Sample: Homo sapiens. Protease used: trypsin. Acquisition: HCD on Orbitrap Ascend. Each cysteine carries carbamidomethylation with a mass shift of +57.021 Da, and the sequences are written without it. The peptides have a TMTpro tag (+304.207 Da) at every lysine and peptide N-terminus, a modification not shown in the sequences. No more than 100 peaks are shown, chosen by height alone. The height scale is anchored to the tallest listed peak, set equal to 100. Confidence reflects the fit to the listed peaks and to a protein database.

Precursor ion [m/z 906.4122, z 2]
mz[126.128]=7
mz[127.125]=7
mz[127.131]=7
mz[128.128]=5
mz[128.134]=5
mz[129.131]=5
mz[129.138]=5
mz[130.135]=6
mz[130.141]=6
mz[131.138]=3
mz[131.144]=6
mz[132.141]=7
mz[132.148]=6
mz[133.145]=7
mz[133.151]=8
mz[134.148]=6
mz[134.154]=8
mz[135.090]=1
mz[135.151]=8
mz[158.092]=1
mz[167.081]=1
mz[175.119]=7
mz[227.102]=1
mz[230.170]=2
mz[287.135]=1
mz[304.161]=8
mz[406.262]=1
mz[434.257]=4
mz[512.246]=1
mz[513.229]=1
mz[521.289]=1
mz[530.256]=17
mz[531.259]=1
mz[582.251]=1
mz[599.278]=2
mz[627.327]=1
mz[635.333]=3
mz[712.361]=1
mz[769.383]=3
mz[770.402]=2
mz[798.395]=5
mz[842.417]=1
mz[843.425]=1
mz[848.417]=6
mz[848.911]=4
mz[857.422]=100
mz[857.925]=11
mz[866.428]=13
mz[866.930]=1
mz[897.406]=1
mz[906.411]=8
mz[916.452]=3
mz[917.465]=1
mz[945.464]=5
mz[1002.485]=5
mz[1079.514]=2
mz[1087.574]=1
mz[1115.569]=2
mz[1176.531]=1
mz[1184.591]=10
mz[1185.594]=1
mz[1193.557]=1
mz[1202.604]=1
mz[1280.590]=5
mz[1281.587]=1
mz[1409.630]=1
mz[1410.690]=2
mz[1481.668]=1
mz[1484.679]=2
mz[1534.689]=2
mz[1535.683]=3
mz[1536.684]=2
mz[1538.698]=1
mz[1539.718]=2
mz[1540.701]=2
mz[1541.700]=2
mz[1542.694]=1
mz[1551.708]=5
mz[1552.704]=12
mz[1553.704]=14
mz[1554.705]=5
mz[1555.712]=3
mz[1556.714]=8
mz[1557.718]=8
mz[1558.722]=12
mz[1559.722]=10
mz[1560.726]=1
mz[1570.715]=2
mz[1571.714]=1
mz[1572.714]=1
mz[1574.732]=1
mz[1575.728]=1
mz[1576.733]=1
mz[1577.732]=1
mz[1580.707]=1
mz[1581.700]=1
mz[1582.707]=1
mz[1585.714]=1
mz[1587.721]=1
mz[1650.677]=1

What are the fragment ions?
175.119 y1 +R
304.161 y2 +E
530.256 y4 +PE
434.257 b1 +E
521.289 b2 +S
635.333 b3 +N
798.395 b4 +Y
945.464 b5 +F
1002.485 b6 +G
1115.569 b7 +L
158.092 y1-NH3
287.135 y2-NH3
512.246 y4-H2O
513.229 y4-NH3
599.278 y5-H3PO4
712.361 y6-H3PO4
769.383 y7-H3PO4
916.452 y8-H3PO4
1079.514 y9-H3PO4
1193.557 y10-H3PO4
1280.590 y11-H3PO4
1184.591 b8-H3PO4
1410.690 b10-H3PO4
1539.718 b11-H3PO4
406.262 a1
770.402 a4
917.465 a5
1087.574 a7
857.422 precursor-H3PO4²⁺
897.406 precursor-H2O²⁺
906.411 precursor²⁺
227.102 int PE
126.128 reporter ion
127.125 reporter ion
127.131 reporter ion
128.128 reporter ion
128.134 reporter ion
129.131 reporter ion
129.138 reporter ion
130.135 reporter ion
130.141 reporter ion
131.138 reporter ion
131.144 reporter ion
132.141 reporter ion
132.148 reporter ion
133.145 reporter ion
133.151 reporter ion
134.148 reporter ion
134.154 reporter ion
135.151 reporter ion
531.259 y4 iso1
857.925 precursor-H3PO4²⁺ iso1
1185.594 b8-H3PO4 iso1
1281.587 y11-H3PO4 iso1

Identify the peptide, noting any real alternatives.
ESNYFGLS[Phospho]PEER (confident)

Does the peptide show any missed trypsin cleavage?
Count: 0.

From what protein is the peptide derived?
OTU domain-containing protein 4 (OTUD4, Q01804), residues 436 to 447.

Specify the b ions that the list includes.
b1, b2, b3, b4, b5, b6 and b7.